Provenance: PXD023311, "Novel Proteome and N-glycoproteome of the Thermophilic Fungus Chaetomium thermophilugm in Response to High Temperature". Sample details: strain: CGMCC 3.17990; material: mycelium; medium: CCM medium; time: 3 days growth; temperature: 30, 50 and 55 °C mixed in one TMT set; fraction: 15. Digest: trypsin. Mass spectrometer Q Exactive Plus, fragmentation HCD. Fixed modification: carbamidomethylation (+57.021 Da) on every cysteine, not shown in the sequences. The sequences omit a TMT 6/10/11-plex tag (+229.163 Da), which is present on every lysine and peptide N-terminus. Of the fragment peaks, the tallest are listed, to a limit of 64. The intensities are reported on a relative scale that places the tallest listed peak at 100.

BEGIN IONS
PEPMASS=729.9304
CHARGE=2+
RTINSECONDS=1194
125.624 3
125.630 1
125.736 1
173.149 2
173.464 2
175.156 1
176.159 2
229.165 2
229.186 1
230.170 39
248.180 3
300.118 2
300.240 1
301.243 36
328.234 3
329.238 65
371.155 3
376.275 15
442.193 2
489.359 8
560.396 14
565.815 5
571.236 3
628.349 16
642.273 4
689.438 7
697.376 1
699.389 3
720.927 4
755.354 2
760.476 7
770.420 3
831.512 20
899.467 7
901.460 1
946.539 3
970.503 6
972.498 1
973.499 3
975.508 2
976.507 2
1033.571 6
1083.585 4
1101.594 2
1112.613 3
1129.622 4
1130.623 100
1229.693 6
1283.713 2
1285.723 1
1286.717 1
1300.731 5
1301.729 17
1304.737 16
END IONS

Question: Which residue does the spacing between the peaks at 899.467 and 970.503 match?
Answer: That is a gap of 71.036, so it matches alanine (A) (residue mass 71.037).

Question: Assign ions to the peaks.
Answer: [(376.275, "y1"), (489.359, "y2"), (560.396, "y3"), (689.438, "y4"), (760.476, "y5"), (831.512, "y6"), (946.539, "y7"), (1033.571, "y8"), (1130.623, "y9"), (565.815, "y9^2"), (329.238, "b1"), (628.349, "b4"), (699.389, "b5"), (770.420, "b6"), (899.467, "b7"), (970.503, "b8"), (1083.585, "b9"), (1112.613, "y9-H2O"), (301.243, "a1"), (720.927, "parent-H2O^2"), (300.118, "internal-PSD"), (371.155, "internal-PSDA"), (442.193, "internal-PSDAA"), (571.236, "internal-PSDAAE"), (230.170, "intact tag")]

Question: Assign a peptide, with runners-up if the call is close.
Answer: VPSDAAEALK
Chance of being right: 99%
Alternatives: none in contention

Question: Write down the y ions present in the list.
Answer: y1, y2, y3, y4, y5, y6, y7, y8 and y9.

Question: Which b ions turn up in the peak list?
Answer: b1, b4, b5, b6, b7, b8 and b9.

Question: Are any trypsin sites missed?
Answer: No.

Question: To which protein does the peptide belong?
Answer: Rab GDP dissociation inhibitor (CTHT_0029670, G0S8F2, Chaetomium thermophilum), residues 129 to 138.